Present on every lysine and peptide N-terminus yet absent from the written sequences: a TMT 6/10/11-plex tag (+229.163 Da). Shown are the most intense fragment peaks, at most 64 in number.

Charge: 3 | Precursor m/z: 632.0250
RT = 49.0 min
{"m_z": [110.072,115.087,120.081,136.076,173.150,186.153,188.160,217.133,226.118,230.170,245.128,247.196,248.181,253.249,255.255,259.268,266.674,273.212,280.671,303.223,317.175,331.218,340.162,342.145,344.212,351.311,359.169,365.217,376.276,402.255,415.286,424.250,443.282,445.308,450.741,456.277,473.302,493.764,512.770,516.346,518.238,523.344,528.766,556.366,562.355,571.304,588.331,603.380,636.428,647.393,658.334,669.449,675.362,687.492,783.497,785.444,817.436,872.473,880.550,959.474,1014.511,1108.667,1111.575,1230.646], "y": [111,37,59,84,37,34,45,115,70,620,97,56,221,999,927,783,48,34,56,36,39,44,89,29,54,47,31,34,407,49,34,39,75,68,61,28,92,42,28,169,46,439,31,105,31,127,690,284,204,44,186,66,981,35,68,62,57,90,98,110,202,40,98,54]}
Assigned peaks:
ion	m/z
y1 +K	376.276
y2 +F	523.344
y3 +I	636.428
y4 +F	783.497
y5 +P	880.550
b2 +SR	473.302
b3 2+ +S	280.671
b4 +D	675.362
b6 2+ +PQ	450.741
b7 +N	1014.511
b8 +P	1111.575
b2-NH3	456.277
b4-NH3	658.334
a2	445.308
int. PQN	340.162
int. RSD	359.169
F immonium	120.081
cleaved tag	230.170
Best hit: SRSDPQNPFIFK (prob. 99%)
Mods: only the fixed ones
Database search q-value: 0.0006
Neutral mass: 1893.053 Da
Peptide ends: one end was not made by the enzyme
Residues whose order the peaks leave open: S1-R2, P5-Q6

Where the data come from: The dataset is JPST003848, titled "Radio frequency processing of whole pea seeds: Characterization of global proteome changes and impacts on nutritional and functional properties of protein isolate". Taxon: Lathyrus oleraceus subsp. oleraceus. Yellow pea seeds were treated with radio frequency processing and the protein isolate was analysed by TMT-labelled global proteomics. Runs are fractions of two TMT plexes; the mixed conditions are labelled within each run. Conditions of this sample: material: seed protein isolate. For digestion, trypsin was used. Data were collected on Q Exactive.